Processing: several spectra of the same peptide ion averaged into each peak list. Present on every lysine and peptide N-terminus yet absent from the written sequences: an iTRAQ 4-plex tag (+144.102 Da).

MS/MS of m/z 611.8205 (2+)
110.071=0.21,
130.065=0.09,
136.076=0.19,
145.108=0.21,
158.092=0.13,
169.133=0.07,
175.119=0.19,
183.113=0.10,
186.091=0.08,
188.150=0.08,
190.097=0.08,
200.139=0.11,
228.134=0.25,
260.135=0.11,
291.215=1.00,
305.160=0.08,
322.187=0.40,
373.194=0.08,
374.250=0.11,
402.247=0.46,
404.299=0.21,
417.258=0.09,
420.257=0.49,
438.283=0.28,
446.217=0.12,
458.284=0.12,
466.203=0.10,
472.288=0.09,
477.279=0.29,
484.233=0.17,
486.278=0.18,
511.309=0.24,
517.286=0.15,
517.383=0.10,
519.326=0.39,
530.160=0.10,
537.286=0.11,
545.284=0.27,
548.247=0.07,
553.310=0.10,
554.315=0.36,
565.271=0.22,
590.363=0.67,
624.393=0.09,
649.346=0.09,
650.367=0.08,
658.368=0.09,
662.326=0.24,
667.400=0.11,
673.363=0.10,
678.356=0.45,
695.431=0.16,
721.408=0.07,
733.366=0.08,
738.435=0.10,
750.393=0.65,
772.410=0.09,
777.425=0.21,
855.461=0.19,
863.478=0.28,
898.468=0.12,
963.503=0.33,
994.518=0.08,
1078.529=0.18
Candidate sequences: {"DWVLNEFR": "99%"}
Modifications: only the fixed ones
Formula: C54[13C]3H83N14[15N]O15
Residues the ladder does not order: none
Marked peaks:
110.071=0.21 "?",
130.065=0.09 "?",
136.076=0.19 "?",
145.108=0.21 "whole tag",
158.092=0.13 "y1-NH3",
169.133=0.07 "?",
175.119=0.19 "y1",
183.113=0.10 "?",
186.091=0.08 "?",
188.150=0.08 "?",
190.097=0.08 "?",
200.139=0.11 "?",
228.134=0.25 "?",
260.135=0.11 "b1",
291.215=1.00 "?",
305.160=0.08 "y2-NH3",
322.187=0.40 "y2",
373.194=0.08 "?",
374.250=0.11 "?",
402.247=0.46 "?",
404.299=0.21 "?",
417.258=0.09 "?",
420.257=0.49 "?",
438.283=0.28 "?",
446.217=0.12 "b2",
458.284=0.12 "?",
466.203=0.10 "?",
472.288=0.09 "?",
477.279=0.29 "?",
484.233=0.17 "?",
486.278=0.18 "?",
511.309=0.24 "?",
517.286=0.15 "a3",
517.383=0.10 "?",
519.326=0.39 "?",
530.160=0.10 "?",
537.286=0.11 "?",
545.284=0.27 "b3",
548.247=0.07 "y4-NH3",
553.310=0.10 "?",
554.315=0.36 "?",
565.271=0.22 "y4",
590.363=0.67 "?",
624.393=0.09 "?",
649.346=0.09 "?",
650.367=0.08 "?",
658.368=0.09 "b4",
662.326=0.24 "?",
667.400=0.11 "?",
673.363=0.10 "?",
678.356=0.45 "y5",
695.431=0.16 "?",
721.408=0.07 "?",
733.366=0.08 "?",
738.435=0.10 "?",
750.393=0.65 "?",
772.410=0.09 "b5",
777.425=0.21 "y6",
855.461=0.19 "?",
863.478=0.28 "?",
898.468=0.12 "?",
963.503=0.33 "y7",
994.518=0.08 "?",
1078.529=0.18 "?"

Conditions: The sample is from Plasmodium falciparum. The fragments were produced by HCD.